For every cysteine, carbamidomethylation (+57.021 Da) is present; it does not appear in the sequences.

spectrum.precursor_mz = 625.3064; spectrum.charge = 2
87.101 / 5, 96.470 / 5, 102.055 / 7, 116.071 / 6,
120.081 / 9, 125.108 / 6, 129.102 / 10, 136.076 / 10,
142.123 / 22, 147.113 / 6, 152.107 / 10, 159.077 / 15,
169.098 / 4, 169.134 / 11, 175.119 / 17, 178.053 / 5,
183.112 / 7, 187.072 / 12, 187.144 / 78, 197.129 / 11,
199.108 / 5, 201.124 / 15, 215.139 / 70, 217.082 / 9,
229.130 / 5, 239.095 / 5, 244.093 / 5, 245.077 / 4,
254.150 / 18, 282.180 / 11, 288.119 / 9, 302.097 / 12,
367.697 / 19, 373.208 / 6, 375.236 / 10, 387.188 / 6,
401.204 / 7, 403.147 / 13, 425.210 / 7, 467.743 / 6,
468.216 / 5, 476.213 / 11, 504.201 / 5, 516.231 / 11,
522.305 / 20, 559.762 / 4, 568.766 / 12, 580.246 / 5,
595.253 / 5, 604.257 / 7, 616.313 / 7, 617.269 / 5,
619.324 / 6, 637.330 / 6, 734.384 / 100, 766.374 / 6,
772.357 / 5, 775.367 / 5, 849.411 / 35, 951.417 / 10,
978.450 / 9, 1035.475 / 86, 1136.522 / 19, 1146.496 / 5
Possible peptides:
1) LTGEDPDFSIR (0.99)
Modifications: none
Cleavages seen: 9 of 10
Source protein: Catalase (WBGene00108140, A0A2A6CYY9)
Protein positions: 270-280
Protein's organism: Pristionchus pacificus
Order not fixed by the main ion series: S9-I10
Interpreted peaks:
87.101 / 5 (?), 96.470 / 5 (?), 102.055 / 7 (immonium E), 116.071 / 6 (?),
120.081 / 9 (immonium F), 125.108 / 6 (?), 129.102 / 10 (?), 136.076 / 10 (?),
142.123 / 22 (?), 147.113 / 6 (?), 152.107 / 10 (?), 159.077 / 15 (int. TG),
169.098 / 4 (?), 169.134 / 11 (?), 175.119 / 17 (y1), 178.053 / 5 (?),
183.112 / 7 (int. SI-H2O), 187.072 / 12 (int. GE), 187.144 / 78 (a2), 197.129 / 11 (b2-H2O),
199.108 / 5 (?), 201.124 / 15 (int. SI), 215.139 / 70 (b2), 217.082 / 9 (int. ED-CO),
229.130 / 5 (?), 239.095 / 5 (?), 244.093 / 5 (?), 245.077 / 4 (int. ED),
254.150 / 18 (b3-H2O), 282.180 / 11 (?), 288.119 / 9 (int. TGE), 302.097 / 12 (int. GED),
367.697 / 19 (y6++), 373.208 / 6 (a4), 375.236 / 10 (y3), 387.188 / 6 (?),
401.204 / 7 (b4), 403.147 / 13 (int. TGED), 425.210 / 7 (y7++), 467.743 / 6 (?),
468.216 / 5 (?), 476.213 / 11 (?), 504.201 / 5 (?), 516.231 / 11 (b5),
522.305 / 20 (y4), 559.762 / 4 (y10-H2O++), 568.766 / 12 (y10++), 580.246 / 5 (?),
595.253 / 5 (?), 604.257 / 7 (?), 616.313 / 7 (?), 617.269 / 5 (?),
619.324 / 6 (y5-H2O), 637.330 / 6 (y5), 734.384 / 100 (y6), 766.374 / 6 (?),
772.357 / 5 (?), 775.367 / 5 (?), 849.411 / 35 (y7), 951.417 / 10 (?),
978.450 / 9 (y8), 1035.475 / 86 (y9), 1136.522 / 19 (y10), 1146.496 / 5 (?)

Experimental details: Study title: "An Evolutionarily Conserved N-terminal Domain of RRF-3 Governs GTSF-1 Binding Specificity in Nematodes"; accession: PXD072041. The study's record names Caenorhabditis briggsae and Pristionchus pacificus. Gravid adult lysate immunoprecipitation; short SDS-PAGE run, in-gel trypsin digestion, StageTip desalting; nano-LC C18 94 min gradient on Q Exactive Plus, top 10 data-dependent acquisition, label-free quantification with MaxQuant. Protease: trypsin. The mass spectrometer used was Q Exactive Plus, with HCD as the fragmentation method.